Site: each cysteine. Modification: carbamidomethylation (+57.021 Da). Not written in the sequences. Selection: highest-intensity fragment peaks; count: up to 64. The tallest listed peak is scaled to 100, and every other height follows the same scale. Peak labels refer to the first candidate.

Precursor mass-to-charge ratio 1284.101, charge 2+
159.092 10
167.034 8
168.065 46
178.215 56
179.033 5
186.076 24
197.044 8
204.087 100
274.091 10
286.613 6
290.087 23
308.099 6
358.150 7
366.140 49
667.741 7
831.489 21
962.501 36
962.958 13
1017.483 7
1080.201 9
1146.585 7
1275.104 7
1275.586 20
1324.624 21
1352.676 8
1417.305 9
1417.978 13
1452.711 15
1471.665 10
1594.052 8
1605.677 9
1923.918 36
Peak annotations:
| m/z | ion |
|---|---|
| 159.092 | immonium W |
| 358.150 | b3 |
| 831.489 | y7 |
| 1017.483 | y17-H2O++ |
| 1275.104 | precursor-H2O++ |
| 1275.586 | precursor-NH3++ |
| 1324.624 | y11 |
| 1452.711 | y12 |
| 1605.677 | b14 |
| 1923.918 | y16 |
Best hit: NGWSAQPTCIKSCDMPVFKNAR [90%]
Modifications: only the fixed ones
Chemical formula: C109H171N33O33S3
Theoretical neutral mass: 2566.1879 Da
Intensity explained: 25%
Backbone bonds with an ion: 6 of 21
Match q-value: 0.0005
Observed mass: 2566.187 Da
Residues whose order the peaks leave open: N1-W3, S4-Q6, P7-I10, S12-D14, P16-R22

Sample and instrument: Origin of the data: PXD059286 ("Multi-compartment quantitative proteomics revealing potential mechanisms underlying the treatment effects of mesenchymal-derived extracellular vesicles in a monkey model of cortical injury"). Sample organism: Macaca mulatta. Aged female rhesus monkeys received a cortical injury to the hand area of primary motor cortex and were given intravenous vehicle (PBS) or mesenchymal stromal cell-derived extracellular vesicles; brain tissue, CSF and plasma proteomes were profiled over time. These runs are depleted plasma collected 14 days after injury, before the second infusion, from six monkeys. Sample details: material: depleted plasma; health: cortical injury of primary motor cortex; time: 14 days after injury (before second infusion). The protein sample was treated with trypsin for digestion. Peptides were fragmented with HCD and the spectra were recorded on Orbitrap Fusion Lumos.